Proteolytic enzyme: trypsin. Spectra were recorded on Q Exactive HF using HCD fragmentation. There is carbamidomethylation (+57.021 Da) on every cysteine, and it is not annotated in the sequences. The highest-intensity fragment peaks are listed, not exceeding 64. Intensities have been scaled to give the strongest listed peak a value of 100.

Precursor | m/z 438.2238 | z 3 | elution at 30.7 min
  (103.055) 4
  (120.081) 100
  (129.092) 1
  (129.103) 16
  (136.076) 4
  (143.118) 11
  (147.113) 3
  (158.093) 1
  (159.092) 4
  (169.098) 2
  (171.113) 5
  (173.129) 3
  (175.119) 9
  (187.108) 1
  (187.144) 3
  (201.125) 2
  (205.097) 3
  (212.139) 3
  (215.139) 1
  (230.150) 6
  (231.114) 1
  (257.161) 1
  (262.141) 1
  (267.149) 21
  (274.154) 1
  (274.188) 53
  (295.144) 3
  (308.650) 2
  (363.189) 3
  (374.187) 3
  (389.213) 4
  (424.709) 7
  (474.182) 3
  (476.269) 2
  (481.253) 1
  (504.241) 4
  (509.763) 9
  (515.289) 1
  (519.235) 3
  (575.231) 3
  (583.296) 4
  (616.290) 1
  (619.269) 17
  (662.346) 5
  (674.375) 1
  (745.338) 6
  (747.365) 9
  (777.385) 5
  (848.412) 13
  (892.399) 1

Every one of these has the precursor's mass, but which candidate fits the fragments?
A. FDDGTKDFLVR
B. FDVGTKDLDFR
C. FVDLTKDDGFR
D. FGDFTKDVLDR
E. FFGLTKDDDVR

E; FFGLTKDDDVR. Matched b and y ions: 3 for A, 2 for B, 2 for C, 3 for D and 13 for E.

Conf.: 0.99
Fragment matches: 175.119 (y1 +R), 274.188 (y2 +V), 389.213 (y3 +D), 504.241 (y4 +D), 619.269 (y5 +D), 747.365 (y6 +K), 374.187 (y6²⁺), 848.412 (y7 +T), 424.709 (y7²⁺), 481.253 (y8²⁺ +L), 509.763 (y9²⁺ +G), 583.296 (y10²⁺ +F), 295.144 (b2 +FF), 158.093 (y1-NH3), 257.161 (y2-NH3), 267.149 (a2), 143.118 (int(GL-CO)), 171.113 (int(GL)), 187.144 (int(LT-CO)), 205.097 (int(FG)), 212.139 (int(TK-H2O)), 215.139 (int(LT)), 230.150 (int(TK)), 474.182 (int(KDDD)), 120.081 (Imm-F)